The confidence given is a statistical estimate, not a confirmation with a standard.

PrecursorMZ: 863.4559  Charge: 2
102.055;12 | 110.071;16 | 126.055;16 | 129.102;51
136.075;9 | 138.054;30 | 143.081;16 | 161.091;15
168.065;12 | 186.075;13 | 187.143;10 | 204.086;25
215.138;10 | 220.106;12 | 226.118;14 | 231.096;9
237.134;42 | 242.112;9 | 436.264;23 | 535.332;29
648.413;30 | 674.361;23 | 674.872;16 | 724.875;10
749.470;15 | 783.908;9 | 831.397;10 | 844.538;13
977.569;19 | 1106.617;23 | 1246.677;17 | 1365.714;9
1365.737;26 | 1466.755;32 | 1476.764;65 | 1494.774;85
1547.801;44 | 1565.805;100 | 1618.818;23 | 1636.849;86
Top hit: VHKAVLTIDETGTEAAA
Estimated confidence: high
PTMs: none
Molecular formula: C74H124N20O27
Monoisotopic mass: 1724.8945 Da
Precursor mass error: +1.6 ppm
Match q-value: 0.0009
Matched peaks: 102.06 E immonium | 110.07 H immonium | 143.08 y2-H2O | 161.09 y2 | 187.14 int LT-CO | 215.14 int LT | 231.10 int ET | 237.13 b2 | 436.26 b4 | 535.33 b5 | 648.41 b6 | 674.36 b13-H2O++ | 749.47 b7 | 844.54 b8-H2O | 977.57 b9 | 1106.62 b10 | 1246.68 b12-H2O | 1365.74 b13 | 1476.76 b14-H2O | 1494.77 b14 | 1547.80 b15-H2O | 1565.81 b15 | 1618.82 b16-H2O | 1636.85 b16

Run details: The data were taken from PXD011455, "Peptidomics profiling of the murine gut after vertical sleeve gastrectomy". Organism of origin: Mus musculus. The study asks whether raised plasma GLP-1 and PYY after bariatric surgery come from changes in gut hormone production. Peptides were profiled in stomach, intestinal regions and pancreas of mice after vertical sleeve gastrectomy or sham surgery. Experimental condition: extract: 80% acetonitrile supernatant, HLB solid phase extraction, reduced and alkylated peptides. Note that the peptides were measured with no protease digestion. The spectra were recorded on Q Exactive.